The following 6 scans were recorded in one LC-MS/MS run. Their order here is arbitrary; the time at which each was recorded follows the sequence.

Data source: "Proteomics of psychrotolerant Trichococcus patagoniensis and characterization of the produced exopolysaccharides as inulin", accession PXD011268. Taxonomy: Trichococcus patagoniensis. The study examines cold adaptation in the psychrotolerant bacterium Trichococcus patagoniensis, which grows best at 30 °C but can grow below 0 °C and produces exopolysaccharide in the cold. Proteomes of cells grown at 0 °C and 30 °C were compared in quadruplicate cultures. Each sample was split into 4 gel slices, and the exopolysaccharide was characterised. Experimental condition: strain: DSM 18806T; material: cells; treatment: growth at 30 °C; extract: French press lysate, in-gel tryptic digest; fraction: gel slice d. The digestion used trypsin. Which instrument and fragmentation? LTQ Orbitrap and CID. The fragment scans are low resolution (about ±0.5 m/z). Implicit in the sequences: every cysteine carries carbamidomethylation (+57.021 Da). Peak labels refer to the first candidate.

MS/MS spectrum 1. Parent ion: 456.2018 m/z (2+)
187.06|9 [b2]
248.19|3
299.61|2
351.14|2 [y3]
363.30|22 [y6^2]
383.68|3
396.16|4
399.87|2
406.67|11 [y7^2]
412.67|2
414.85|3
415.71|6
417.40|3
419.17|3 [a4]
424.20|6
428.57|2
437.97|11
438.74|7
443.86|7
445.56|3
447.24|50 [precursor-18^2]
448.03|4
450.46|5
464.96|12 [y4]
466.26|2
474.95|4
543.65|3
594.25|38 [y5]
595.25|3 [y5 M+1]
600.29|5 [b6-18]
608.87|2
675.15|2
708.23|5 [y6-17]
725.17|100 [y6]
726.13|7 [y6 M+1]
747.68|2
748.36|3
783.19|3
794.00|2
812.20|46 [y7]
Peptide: VSMENGM[Oxidation]K, 99%
Recorded at 8.5 min

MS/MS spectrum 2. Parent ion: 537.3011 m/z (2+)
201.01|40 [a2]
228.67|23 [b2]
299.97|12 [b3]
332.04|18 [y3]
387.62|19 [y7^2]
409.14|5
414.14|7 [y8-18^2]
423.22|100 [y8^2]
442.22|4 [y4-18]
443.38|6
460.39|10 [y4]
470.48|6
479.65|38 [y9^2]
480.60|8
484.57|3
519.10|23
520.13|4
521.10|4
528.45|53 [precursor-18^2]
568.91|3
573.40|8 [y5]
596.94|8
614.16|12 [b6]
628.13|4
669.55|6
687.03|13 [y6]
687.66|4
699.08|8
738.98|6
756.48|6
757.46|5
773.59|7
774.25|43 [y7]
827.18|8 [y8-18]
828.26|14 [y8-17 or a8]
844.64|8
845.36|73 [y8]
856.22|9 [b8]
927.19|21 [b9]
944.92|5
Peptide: DIASNIKNAK, 99%
Recorded at 17.1 min

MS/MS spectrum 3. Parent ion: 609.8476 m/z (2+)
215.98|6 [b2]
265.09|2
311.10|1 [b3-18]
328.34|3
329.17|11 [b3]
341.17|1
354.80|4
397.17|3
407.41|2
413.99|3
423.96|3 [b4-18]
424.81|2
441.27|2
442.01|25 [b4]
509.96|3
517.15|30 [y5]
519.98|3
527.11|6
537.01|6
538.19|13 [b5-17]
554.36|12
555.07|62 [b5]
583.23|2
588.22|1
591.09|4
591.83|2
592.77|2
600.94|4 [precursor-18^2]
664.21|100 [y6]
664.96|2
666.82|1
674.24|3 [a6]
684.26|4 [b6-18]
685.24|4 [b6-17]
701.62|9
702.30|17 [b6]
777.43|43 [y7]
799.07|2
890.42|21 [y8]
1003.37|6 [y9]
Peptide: TNLLIFPTGSR, 99%
Recorded at 38.8 min

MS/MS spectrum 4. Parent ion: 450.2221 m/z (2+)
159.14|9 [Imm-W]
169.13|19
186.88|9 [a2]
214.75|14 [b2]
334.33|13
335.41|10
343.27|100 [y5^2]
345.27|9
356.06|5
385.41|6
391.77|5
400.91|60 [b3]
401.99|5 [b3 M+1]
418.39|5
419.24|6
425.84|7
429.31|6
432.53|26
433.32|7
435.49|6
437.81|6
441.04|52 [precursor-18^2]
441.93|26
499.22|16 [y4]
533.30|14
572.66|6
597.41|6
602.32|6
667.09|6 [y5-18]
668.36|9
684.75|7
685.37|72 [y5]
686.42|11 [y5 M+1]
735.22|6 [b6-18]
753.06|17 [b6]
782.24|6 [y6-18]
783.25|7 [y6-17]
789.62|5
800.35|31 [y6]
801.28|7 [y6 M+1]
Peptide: VDWNTHK, 99%
Recorded at 13.2 min

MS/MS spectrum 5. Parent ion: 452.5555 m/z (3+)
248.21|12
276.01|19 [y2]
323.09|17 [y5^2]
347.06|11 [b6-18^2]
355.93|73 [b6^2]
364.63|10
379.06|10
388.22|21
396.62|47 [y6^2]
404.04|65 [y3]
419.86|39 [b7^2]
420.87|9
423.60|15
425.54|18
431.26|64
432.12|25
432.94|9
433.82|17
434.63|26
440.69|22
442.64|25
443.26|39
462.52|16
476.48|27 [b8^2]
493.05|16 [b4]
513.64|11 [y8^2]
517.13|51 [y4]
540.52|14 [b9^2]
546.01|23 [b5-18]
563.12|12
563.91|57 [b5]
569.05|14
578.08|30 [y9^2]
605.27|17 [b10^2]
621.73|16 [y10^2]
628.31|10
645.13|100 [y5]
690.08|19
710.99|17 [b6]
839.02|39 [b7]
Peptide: LSEYAM[Oxidation]QLQEK, 99%
Recorded at 19.4 min

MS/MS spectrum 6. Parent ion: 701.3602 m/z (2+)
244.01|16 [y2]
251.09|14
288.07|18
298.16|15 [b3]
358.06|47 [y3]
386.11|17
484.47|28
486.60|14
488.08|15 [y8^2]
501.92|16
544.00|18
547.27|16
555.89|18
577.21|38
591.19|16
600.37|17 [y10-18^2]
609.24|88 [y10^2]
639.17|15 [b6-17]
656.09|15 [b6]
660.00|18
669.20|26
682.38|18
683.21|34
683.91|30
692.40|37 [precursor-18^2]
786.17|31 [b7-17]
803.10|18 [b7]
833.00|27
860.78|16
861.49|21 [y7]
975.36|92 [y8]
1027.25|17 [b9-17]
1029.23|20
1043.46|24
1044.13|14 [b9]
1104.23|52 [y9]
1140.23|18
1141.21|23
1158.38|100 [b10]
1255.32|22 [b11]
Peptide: IALENDM[Oxidation]LQNPK, 99%
Recorded at 22.1 min